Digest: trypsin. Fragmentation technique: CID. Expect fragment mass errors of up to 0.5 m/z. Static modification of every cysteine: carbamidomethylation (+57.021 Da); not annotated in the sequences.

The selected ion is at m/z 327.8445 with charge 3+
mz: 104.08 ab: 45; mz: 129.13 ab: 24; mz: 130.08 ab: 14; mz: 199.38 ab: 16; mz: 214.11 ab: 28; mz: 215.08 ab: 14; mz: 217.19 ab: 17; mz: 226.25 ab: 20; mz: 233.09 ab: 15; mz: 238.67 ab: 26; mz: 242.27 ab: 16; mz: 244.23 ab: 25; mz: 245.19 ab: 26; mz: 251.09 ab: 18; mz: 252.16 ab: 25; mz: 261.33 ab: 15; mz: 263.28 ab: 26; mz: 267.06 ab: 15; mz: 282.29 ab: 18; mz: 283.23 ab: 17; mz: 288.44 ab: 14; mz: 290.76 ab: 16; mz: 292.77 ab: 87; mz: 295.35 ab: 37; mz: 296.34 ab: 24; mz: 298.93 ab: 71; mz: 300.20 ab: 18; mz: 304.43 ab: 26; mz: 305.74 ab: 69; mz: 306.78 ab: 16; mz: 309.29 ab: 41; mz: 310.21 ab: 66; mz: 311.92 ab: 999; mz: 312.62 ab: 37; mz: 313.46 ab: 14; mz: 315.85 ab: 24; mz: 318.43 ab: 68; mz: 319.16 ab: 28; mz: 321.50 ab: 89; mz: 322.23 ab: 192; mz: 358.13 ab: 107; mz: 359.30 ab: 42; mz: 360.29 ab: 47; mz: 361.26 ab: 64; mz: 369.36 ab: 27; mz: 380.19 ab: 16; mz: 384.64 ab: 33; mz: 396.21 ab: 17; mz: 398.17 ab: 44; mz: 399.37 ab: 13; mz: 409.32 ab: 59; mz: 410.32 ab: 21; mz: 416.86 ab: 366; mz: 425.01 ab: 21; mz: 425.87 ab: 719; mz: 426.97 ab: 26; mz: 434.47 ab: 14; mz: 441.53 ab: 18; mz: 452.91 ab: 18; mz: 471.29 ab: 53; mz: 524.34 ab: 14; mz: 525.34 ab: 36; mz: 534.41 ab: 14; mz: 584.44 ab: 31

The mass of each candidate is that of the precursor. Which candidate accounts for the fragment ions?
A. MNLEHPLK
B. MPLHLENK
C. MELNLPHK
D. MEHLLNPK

Choice D, MEHLLNPK. Counting the matched b and y ions gives 5 for A, 5 for B, 4 for C and 12 for D.

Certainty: 0.99
Peak identities: [(244.23, "y2"), (292.77, "y5^2"), (322.23, "precursor-H2O^3"), (358.13, "y3"), (398.17, "b3"), (416.86, "y7-H2O^2"), (425.87, "y7^2"), (471.29, "y4"), (584.44, "y5")]